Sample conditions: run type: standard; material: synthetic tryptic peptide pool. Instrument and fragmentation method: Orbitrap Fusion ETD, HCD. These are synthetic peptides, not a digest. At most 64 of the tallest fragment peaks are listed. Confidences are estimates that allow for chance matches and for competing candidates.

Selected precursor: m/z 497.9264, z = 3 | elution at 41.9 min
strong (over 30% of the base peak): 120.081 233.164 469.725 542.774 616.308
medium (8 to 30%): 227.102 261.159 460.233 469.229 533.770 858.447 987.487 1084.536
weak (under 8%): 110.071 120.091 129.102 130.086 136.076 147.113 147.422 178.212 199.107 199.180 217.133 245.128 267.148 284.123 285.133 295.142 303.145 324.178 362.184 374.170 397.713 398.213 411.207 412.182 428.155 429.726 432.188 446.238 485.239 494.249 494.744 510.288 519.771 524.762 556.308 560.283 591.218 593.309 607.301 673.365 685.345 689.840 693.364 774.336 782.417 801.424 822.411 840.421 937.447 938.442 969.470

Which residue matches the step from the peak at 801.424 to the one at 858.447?
With a residue mass of 57.021, glycine (G) matches the gap of 57.023.

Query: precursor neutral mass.
With 1.00728 as the proton mass, (m/z − 1.00728) × 3 = 1490.757 Da.

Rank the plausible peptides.
1) LFFPEGGALKEHF, 99%

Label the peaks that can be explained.
542.77 is y10^2, 233.16 is a2, 616.31 is y11^2, 120.08 is imm. F, 261.16 is b2, 858.45 is y8, 987.49 is y9, 533.77 is y10-18^2, 460.23 is y12^3, 227.10 is int(PE), 1084.54 is y10, 303.15 is y2, 199.11 is int(PE-28), 494.25 is y9^2, 110.07 is imm. H, 267.15 is int(FF-28), 245.13 is int(FP), 217.13 is int(FP-28), 560.28 is y4, 607.30 is y11-18^2, 362.18 is y10^3, 485.24 is y9-18^2, 689.84 is y12^2, 801.42 is y7, 429.73 is y8^2, 673.37 is y5, 432.19 is y3, 969.47 is y9-18, 374.17 is int(FPE), 295.14 is int(FF), 284.12 is int(PEG), 411.21 is y11^3, 494.74 is y9^2 M+1, 412.18 is int(PEGGA), 285.13 is y2-18